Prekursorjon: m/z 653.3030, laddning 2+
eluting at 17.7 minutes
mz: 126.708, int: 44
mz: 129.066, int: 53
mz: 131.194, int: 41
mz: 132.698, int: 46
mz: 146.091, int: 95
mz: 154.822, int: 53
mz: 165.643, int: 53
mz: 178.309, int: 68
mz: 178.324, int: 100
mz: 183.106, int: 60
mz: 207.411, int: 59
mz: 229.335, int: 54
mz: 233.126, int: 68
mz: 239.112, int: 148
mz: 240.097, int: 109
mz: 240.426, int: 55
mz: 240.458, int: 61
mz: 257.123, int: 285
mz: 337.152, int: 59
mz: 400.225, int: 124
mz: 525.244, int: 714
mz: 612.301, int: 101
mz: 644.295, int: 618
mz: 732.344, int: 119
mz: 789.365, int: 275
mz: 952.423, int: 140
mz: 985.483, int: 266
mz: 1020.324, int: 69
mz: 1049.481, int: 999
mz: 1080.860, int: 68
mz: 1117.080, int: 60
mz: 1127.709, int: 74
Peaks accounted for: 129.066 [internal-GA]; 239.112 [b2-H2O]; 240.097 [b2-NH3]; 257.123 [b2]; 337.152 [b3-NH3]; 400.225 [y4]; 525.244 [y10++]; 644.295 [prec-H2O++]; 732.344 [y7]; 789.365 [y8]; 952.423 [y9]; 985.483 [y10-CH4SO]; 1049.481 [y10]
Candidates, best first:
1) QQPYGGM[Oxidation]QPGAR - probable, 90%
Molecular formula: C54H84N18O18S; Precursor error: -1.3 ppm; Share of listed intensity explained: 76%; Bond coverage: 5 of 11; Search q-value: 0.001; Observed mass: 1304.591 Da; Order taken from the database: G6-Q8, P9-R12

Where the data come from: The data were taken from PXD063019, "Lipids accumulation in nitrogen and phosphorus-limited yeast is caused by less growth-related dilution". Organisms in this study: Yarrowia lipolytica and Rhodotorula toruloides. Cleaved with trypsin. Tandem mass spectra were obtained by HCD.